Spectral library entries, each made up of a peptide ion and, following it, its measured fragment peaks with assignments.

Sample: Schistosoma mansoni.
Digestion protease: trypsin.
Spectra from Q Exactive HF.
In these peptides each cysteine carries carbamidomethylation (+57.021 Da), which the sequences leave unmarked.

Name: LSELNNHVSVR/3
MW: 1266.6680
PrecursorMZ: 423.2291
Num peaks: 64
102.055 7 imm(E)
110.071 12 imm(H)
120.081 9
129.102 51
130.086 14
133.042 3
136.076 9
143.117 17
145.060 11
147.112 23
154.050 4
155.081 3
158.092 3 y1-NH3
171.112 4
173.128 12 a2
175.119 22 y1
182.092 4
183.112 3 b2-H2O
187.107 5
189.087 11
199.180 6
201.123 9 b2
204.134 4
207.113 20
215.102 9
215.139 7
217.082 19
228.134 3
228.170 13
229.118 6
233.128 13
257.196 3
260.196 9
275.207 28
301.187 19
314.170 3
328.186 5
361.219 29 y3
367.134 4
372.224 6
373.170 7
374.275 12
379.742 5
455.261 6
460.286 30 y4
472.240 6
473.343 23
496.251 9
532.254 8
588.370 100
597.346 25 y5
611.278 26
617.349 4
645.339 5
701.454 29
711.389 20 y6
758.474 15
808.401 13 b7
825.429 40 y7
836.397 4
845.507 17
921.490 4 y8-NH3
938.514 30 y8
1154.586 6 y10
Confidence: high, 99%

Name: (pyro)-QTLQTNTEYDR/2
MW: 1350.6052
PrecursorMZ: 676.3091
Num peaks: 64
98.096 2
101.071 12 imm(Q)
120.080 2
129.102 8
130.086 4
131.117 4
136.075 2 imm(Y)
143.117 23
147.112 6
167.081 2
175.119 32 y1
198.427 2
198.438 4
212.103 3 int(QT-H2O)
213.087 10 b2
215.138 2 int(TL)
216.097 2 int(TN)
227.102 3
230.113 2 int(QT)
232.140 2
242.149 12 int(LQ)
246.180 13
273.119 2 y2-NH3
280.164 10
288.204 2
290.145 8 y2
298.175 3 a3
308.160 19 b3-H2O
312.155 2
325.188 2 int(TLQ-H2O)
326.147 2
326.171 10 b3
341.145 4
343.198 7 int(TLQ)
343.233 5
400.235 5
440.213 6
453.208 22 y3
458.260 28
474.267 13
511.252 3
537.266 5 b5-H2O
538.252 3 b5-NH3
555.278 3 b5
582.250 21 y4
610.319 4
612.372 7
644.324 5
683.297 32 y5
743.391 7
779.329 4 y6-H2O
780.317 15 y6-NH3
797.339 48 y6
854.365 3
880.380 12 y7-H2O
881.361 17 y7-NH3
898.388 100 y7
991.410 20
1008.438 4 y8-H2O
1009.423 26 y8-NH3
1011.310 2
1026.448 14 y8
1085.540 6
1182.600 11
Confidence: high, 99%

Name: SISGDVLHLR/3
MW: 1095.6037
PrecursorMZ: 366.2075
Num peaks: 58
79.851 2
80.715 4
80.718 2
81.202 2
84.081 8
86.097 99 imm(L/I)
87.055 4
103.361 2
109.267 2
110.072 13 imm(H)
112.605 3
116.541 2
117.066 6 int(SG-CO)
120.081 9
120.323 2
123.540 1
129.102 5
130.086 9
136.075 12
143.118 4
145.060 9 int(SG)
147.113 2
157.133 2
161.096 2
165.993 2
173.128 100 a2
175.119 29 y1
185.164 7 int(VL-CO)
187.108 3
197.128 4
198.797 2
199.461 13
201.123 12 b2
205.964 2
207.113 2
213.160 2 int(VL)
238.236 2
251.150 3 int(LH)
255.206 11
257.871 2
260.087 32 int(SGD)
288.202 24 y2
331.161 5
348.217 3
401.289 3
403.319 4
403.350 6
412.299 2
425.260 50 y3
474.008 3
488.320 14
516.292 5
518.307 5
538.345 57 y4
617.359 7
637.415 19 y5
752.441 13 y6
809.466 9 y7
Confidence: high, 99%

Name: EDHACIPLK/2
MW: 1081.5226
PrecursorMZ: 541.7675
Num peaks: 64
77.448 8
79.841 9
84.045 35 imm(E-H2O)
84.081 66 imm(K-NH3)
86.097 100 imm(L/I)
99.733 7
102.055 13 a1
110.071 77 imm(H)
129.102 86 y1-H2O
130.086 55 y1-NH3
136.076 41
147.060 8
147.113 81 y1
173.128 11
175.119 36
183.149 18
200.157 7
201.123 8
217.082 9 a2
227.065 8 b2-H2O
260.196 9 y2
272.171 16
303.364 9
315.203 8
341.218 9
347.554 7
357.249 96 y3
364.124 26 b3-H2O
367.444 7
376.791 7
384.758 7
392.938 9
392.971 10
400.897 17
400.926 22
400.958 16
401.041 11
442.241 9
453.175 12 b4
464.607 9
479.570 8
482.215 12 int(HACI)
497.284 13
524.254 16
529.352 8
567.199 20
595.193 61 b5-H2O
613.203 57 b5
617.266 13
627.698 10
630.367 11 y5
680.280 17
701.400 39 y6
708.274 66 b6-H2O
711.414 12
717.601 11
725.733 11
726.286 65 b6
734.344 10
828.231 11
876.007 14
968.379 12
1075.163 15
1079.994 13
Confidence: high, 99%

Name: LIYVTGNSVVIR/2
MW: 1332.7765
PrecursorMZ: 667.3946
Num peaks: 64
101.071 2
102.055 6
110.071 2
120.080 2
129.102 4
130.086 4
136.075 31 imm(Y)
147.112 5
159.091 2
173.128 7
175.119 8 y1
183.113 5
189.087 2
197.968 7
199.071 2
199.107 2
199.180 38 a2
201.123 7
213.159 2 int(VI)
217.082 3
227.102 4
227.175 29 b2
235.144 19 int(YV-CO)
239.095 1
246.181 2
249.159 2 int(IY-CO)
263.138 6 int(YV)
272.124 1
277.154 2 int(IY)
312.155 3
345.216 3
359.027 15
359.265 3
370.244 2 y3-NH3
387.270 3 y3
390.238 9 b3
397.585 2
397.617 3
458.204 2
458.333 4
486.339 4 y4
573.370 6 y5
630.380 14
687.414 6 y6
744.434 40 y7
784.443 12
801.455 4
816.464 10
828.456 2 y8-NH3
833.436 5
845.482 100 y8
886.427 1
917.507 5
944.550 49 y9
969.520 7
977.474 1
980.502 9
1004.539 15
1082.610 2
1090.597 3
1107.612 87 y10
1109.552 2
1133.579 5
1220.612 4
Confidence: high, 99%